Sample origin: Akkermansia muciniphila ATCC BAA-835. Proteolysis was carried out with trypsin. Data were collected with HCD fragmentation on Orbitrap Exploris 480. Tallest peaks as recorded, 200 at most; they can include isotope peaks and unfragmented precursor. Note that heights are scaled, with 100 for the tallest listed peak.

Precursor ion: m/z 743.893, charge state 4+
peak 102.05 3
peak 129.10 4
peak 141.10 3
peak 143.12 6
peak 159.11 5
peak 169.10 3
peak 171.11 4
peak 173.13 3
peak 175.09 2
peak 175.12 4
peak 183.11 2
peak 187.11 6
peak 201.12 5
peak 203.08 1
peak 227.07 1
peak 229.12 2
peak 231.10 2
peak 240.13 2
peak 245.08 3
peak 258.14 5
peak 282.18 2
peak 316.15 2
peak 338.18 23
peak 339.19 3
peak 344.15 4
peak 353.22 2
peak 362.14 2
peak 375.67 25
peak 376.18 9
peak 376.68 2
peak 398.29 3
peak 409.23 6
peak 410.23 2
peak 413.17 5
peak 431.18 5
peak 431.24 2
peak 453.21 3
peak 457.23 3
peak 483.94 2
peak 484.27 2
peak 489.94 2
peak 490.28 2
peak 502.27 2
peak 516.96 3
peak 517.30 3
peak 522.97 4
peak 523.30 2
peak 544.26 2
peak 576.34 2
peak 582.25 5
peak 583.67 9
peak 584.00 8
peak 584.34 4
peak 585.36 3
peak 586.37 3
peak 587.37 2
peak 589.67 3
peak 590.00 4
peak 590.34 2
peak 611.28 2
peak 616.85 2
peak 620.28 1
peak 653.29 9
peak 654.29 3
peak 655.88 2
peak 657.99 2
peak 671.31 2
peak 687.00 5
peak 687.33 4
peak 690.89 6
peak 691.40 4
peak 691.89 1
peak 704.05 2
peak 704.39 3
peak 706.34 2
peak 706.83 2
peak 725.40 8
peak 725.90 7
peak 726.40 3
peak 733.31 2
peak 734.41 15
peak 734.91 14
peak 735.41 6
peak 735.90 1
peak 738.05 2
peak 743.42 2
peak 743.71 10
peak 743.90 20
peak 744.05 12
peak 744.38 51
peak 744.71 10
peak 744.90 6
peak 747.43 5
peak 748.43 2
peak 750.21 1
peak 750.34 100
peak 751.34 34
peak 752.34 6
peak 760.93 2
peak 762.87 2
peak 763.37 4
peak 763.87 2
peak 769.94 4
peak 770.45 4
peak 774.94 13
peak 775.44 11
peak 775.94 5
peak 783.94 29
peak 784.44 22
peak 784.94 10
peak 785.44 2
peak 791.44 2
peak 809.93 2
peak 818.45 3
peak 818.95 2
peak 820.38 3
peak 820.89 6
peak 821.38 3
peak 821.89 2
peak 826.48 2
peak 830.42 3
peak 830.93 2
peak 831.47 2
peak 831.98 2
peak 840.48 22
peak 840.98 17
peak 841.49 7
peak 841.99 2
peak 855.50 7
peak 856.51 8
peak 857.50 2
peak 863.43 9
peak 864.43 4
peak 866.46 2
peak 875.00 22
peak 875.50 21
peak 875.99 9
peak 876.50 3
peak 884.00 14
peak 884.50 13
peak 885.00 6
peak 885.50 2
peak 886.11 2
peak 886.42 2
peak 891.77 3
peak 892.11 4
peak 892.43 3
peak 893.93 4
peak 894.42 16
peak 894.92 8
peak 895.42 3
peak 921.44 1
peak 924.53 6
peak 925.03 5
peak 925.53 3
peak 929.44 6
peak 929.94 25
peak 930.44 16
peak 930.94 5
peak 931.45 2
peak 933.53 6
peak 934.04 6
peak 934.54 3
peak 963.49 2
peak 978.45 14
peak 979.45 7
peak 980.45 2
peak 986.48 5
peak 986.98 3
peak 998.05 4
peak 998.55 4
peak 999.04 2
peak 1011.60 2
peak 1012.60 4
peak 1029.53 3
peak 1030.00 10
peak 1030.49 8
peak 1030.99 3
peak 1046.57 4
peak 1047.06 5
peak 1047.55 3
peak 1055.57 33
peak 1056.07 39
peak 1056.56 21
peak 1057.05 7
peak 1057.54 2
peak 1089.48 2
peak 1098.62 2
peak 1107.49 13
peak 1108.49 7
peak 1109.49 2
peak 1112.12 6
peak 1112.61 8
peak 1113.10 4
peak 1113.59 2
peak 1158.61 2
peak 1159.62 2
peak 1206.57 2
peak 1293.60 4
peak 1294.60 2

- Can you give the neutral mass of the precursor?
  2971.543 Da, obtained as 4 × (m/z − 1.00728).

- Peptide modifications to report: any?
  None.

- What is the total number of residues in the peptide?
  It contains 26 residues.

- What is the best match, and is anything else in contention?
  * KLRPHDKYLSAASVISVEDIPAEDYR (prob. 0.99)

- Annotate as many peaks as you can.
  y6 at 750.34, b19^2+ isotope at 1056.07, y6 isotope at 751.34, b19^2+ at 1055.57, b14^2+ at 783.94, y6^2+ at 375.67, y2 at 338.18, b14^2+ isotope at 784.44, b16-H2O^2+ at 875.00, b15^2+ at 840.48, b19^2+ 2nd isotope at 1056.56, b16-H2O^2+ isotope at 875.50, p^4+ at 743.90, b15^2+ isotope at 840.98, b13^2+ at 734.41, b16^2+ at 884.00, y8 at 978.45, b13^2+ isotope at 734.91, y9 at 1107.49, b14-H2O^2+ at 774.94, b16^2+ isotope at 884.50, b14-H2O^2+ isotope at 775.44, b14^2+ 2nd isotope at 784.94, y7 at 863.43, y6^2+ isotope at 376.18, y5 at 653.29, b16-H2O^2+ 2nd isotope at 875.99, b13-H2O^2+ at 725.40, b20^2+ isotope at 1112.61, b13-H2O^2+ isotope at 725.90, b15^2+ 2nd isotope at 841.49, y8 isotope at 979.45, y9 isotope at 1108.49, y6 2nd isotope at 752.34, b16^2+ 2nd isotope at 885.00, b20^2+ at 1112.12, b17^2+ at 933.53, internal SV at 187.11, b12^2+ at 690.89, b13^2+ 2nd isotope at 735.41, b17-H2O^2+ at 924.53, b17^2+ isotope at 934.04, internal LS at 201.12, internal SV-CO at 159.11, b17-H2O^2+ isotope at 925.03, internal PAED at 413.17, b14-H2O^2+ 2nd isotope at 775.94, internal ASV at 258.14, b6 at 747.43, internal SVED at 431.18, y4 at 582.25, b19-H2O^2+ isotope at 1047.06, internal VED at 344.15, y11 at 1293.60, b20^2+ 2nd isotope at 1113.10, y1 at 175.12, y7 isotope at 864.43, b18^2+ isotope at 998.55, b18^2+ at 998.05, b12^2+ isotope at 691.40, b19-H2O^2+ at 1046.57, b14^3+ at 522.97, b16^3+ isotope at 590.00, y2 isotope at 339.19, internal ED at 245.08, b16^3+ at 589.67, b17^2+ 2nd isotope at 934.54, b13-H2O^2+ 2nd isotope at 726.40, b16-H2O^2+ 3rd isotope at 876.50, internal LS-CO at 173.13, y3 at 453.21, y5 isotope at 654.29, Imm-E at 102.05, b19-H2O^2+ 2nd isotope at 1047.55, b17-H2O^2+ 2nd isotope at 925.53, internal PA-CO at 141.10, internal PA at 169.10, b19^3+ isotope at 704.39, b3 at 398.29, y11 isotope at 1294.60, internal ASV-H2O at 240.13, b6 isotope at 748.43, y10 at 1206.57, b13^3+ at 489.94, b9^2+ at 576.34, internal IPA at 282.18, b14^3+ isotope at 523.30, b14^2+ 3rd isotope at 785.44, internal VE at 229.12, y9 2nd isotope at 1109.49, internal LS-H2O at 183.11, b13^3+ isotope at 490.28, b19^3+ at 704.05, y6^2+ 2nd isotope at 376.68, b16^3+ 2nd isotope at 590.34, internal SVE at 316.15, y9-H2O at 1089.48, b16^2+ 3rd isotope at 885.50, b15^2+ 3rd isotope at 841.99, internal ED-H2O at 227.07

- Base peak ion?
  Assignment for m/z 750.34: y6, i.e. the last 6 residues (PAEDYR), charge 1+.